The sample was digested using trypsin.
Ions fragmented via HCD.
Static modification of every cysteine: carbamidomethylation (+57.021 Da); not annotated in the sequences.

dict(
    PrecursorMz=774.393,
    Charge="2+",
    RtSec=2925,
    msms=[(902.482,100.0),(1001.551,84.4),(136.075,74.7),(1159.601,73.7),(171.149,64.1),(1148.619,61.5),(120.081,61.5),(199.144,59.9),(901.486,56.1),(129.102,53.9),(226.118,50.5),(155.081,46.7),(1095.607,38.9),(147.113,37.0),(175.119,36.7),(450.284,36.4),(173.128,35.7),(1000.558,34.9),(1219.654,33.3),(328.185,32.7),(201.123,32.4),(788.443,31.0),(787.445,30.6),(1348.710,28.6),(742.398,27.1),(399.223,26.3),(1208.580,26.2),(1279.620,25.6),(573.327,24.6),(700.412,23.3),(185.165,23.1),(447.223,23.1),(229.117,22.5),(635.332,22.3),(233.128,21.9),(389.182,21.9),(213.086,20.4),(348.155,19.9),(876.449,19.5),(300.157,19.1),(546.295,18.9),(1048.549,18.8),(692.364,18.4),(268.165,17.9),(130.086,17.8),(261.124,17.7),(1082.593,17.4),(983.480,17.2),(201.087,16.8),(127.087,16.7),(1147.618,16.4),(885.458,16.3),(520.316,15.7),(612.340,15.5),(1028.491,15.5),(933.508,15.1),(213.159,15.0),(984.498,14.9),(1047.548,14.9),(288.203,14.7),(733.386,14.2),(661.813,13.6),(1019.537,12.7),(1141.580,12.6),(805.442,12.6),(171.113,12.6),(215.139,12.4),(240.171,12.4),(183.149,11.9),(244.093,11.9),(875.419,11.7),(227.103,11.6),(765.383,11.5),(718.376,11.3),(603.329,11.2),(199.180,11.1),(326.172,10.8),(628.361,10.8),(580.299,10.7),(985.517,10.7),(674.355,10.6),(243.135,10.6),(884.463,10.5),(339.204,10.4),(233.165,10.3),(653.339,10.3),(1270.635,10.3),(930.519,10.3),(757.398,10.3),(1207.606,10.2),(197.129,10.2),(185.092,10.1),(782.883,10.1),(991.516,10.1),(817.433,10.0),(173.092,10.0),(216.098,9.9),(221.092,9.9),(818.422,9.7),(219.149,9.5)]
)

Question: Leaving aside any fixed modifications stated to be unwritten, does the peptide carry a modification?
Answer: Modified: yes (oxidation on M12).

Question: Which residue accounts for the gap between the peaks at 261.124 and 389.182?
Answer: The spacing of 128.058 matches glutamine (Q), whose residue mass is 128.059.

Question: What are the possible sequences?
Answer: YPQPEGALGDIM[Oxidation]LK
Reliability: very strong

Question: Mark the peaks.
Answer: 136.075: immonium Y | 1159.601: y11 | 129.102: y1-H2O | 1095.607: y11-CH4SO | 147.113: y1 | 788.443: y7-H2O M+1 | 787.445: y7-H2O | 742.398: p-CH4SO++ | 233.128: a2 | 389.182: b3 | 692.364: y6 | 130.086: y1-NH3 | 261.124: b2 | 520.316: y4 | 933.508: y9 | 1141.580: y11-H2O | 805.442: y7 | 765.383: p-H2O++ | 628.361: y6-CH4SO | 580.299: y11++ | 674.355: y6-H2O | 1270.635: y12-NH3
Apparently also in the isolation window: GPIACGIMATPSLEK [z=2] - 155.081: b2 | 268.165: b3 | 339.204: b4 | 573.327: y5 | 876.449: y8